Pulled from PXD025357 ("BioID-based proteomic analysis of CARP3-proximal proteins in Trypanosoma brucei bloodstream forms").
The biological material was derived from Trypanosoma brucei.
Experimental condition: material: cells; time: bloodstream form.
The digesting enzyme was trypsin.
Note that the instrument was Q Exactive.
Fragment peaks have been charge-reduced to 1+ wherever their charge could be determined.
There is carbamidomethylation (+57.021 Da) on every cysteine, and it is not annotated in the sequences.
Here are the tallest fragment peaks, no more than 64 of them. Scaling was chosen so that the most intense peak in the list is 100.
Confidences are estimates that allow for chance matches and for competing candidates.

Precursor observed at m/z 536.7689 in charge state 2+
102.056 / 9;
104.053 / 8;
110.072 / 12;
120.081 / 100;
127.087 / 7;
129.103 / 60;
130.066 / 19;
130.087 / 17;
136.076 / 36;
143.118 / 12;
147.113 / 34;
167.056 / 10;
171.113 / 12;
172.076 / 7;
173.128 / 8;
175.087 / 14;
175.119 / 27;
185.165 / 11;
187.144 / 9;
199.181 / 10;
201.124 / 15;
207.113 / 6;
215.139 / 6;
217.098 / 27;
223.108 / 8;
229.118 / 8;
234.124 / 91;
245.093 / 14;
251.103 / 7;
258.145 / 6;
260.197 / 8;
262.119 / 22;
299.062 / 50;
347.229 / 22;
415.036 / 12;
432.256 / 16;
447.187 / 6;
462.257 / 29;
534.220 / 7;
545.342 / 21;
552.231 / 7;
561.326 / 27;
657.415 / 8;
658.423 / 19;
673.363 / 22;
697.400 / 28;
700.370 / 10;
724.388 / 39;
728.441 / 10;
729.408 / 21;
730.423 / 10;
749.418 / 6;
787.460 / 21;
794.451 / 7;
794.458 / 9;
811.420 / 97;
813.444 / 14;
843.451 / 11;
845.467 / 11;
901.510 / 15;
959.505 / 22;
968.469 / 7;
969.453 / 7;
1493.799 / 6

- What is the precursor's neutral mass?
  Computed: 1071.523 Da. Method: (m/z − 1.00728) × 2.

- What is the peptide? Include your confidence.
  NFSYVDSIK
P(correct): 99%
Other contenders: none close

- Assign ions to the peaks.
  imm(F) 120.081, y1-H2O+ 129.103, y1-NH3+ 130.087, imm(Y) 136.076, y1+ 147.113, int. SI-CO 173.128, int. SI 201.124, int. SY-CO 223.108, a2+ 234.124, b2-NH3+ 245.093, int. SY 251.103, y2+ 260.197, b2+ 262.119, y3+ 347.229, y4+ 462.257, y5+ 561.326, y6+ 724.388, y7+ 811.420

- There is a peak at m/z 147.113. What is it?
  The signal at m/z 147.113 corresponds to y1+, namely the last residue (K), charge 1+.

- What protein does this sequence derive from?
  DNA/RNA-binding protein Alba-like domain-containing protein (Tb11.02.2030, Q385X2), residues 22 to 30.